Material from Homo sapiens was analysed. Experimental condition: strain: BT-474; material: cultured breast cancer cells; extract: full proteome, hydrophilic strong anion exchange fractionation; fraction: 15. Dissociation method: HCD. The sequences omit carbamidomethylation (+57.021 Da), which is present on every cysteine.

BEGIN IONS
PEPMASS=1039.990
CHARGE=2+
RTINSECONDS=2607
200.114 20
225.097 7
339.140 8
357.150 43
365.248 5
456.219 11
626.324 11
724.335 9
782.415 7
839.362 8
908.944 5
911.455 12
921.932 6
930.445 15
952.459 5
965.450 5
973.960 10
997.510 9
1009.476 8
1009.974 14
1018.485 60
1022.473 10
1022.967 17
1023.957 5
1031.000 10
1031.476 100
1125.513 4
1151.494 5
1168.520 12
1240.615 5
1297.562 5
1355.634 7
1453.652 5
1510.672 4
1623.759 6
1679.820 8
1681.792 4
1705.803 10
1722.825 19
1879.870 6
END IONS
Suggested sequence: [Carbamyl]-RPTPNDDTLDEGVGLVHSN
Assignment confidence: secure, 99%
Mods: carbamylation on the N-terminus
Elemental formula: C85H135N27O34
Monoisotopic mass: 2077.9665 Da
Share of listed intensity explained: 69%
Protein match: Hydroxymethylglutaryl-CoA synthase, cytoplasmic (HMGCS1, Q01581)
Species: Homo sapiens
Precursor neutral mass: 2077.965 Da
Assigned peaks: 200.11: b1 | 225.10: int. HS | 339.14: y3-H2O | 357.15: y3 | 456.22: y4 | 626.32: y6 | 724.34: b6 | 782.42: y8 | 839.36: b7 | 911.46: y9 | 921.93: b17-NH3++ | 930.45: b17++ | 965.45: b18-NH3++ | 973.96: b18++ | 1031.48: precursor-NH3++ | 1151.49: b10-NH3 | 1168.52: b10 | 1240.62: y12 | 1297.56: b11 | 1355.63: y13 | 1453.65: b13 | 1510.67: b14 | 1623.76: b15 | 1705.80: b16-NH3 | 1722.83: b16 | 1879.87: y18